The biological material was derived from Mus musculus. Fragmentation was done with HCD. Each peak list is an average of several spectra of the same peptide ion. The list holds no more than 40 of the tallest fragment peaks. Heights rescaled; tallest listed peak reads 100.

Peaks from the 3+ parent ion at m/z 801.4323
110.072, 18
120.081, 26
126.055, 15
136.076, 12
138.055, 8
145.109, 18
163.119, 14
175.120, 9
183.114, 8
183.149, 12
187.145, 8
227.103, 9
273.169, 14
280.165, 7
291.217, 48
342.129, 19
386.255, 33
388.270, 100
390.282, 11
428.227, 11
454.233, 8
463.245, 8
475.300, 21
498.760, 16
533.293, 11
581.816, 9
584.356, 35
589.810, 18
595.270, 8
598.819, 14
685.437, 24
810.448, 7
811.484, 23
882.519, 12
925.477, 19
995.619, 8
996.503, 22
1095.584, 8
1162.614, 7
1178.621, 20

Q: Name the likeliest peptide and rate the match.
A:
- (itraq4)-QIPTPEDAVTILAGS(ph)PLSPK(itraq4) | 0.99

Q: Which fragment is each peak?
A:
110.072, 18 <n/a>
120.081, 26 <n/a>
126.055, 15 <n/a>
136.076, 12 <n/a>
138.055, 8 <n/a>
145.109, 18 <cleaved tag>
163.119, 14 <n/a>
175.120, 9 <n/a>
183.114, 8 <n/a>
183.149, 12 <n/a>
187.145, 8 <n/a>
227.103, 9 <int(PE)>
273.169, 14 <b1>
280.165, 7 <n/a>
291.217, 48 <y1>
342.129, 19 <int(PED)>
386.255, 33 <b2>
388.270, 100 <y2>
390.282, 11 <n/a>
428.227, 11 <n/a>
454.233, 8 <n/a>
463.245, 8 <n/a>
475.300, 21 <y3>
498.760, 16 <n/a>
533.293, 11 <n/a>
581.816, 9 <n/a>
584.356, 35 <b4>
589.810, 18 <n/a>
595.270, 8 <n/a>
598.819, 14 <n/a>
685.437, 24 <y5>
810.448, 7 <b6>
811.484, 23 <y7-98>
882.519, 12 <y8-98>
925.477, 19 <b7>
995.619, 8 <y9-98>
996.503, 22 <b8>
1095.584, 8 <b9>
1162.614, 7 <n/a>
1178.621, 20 <b10-18>

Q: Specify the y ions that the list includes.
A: y1, y2, y3 and y5.

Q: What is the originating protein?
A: Nascent polypeptide-associated complex subunit alpha, muscle-specific form (Naca, P70670), residues 1160 to 1179.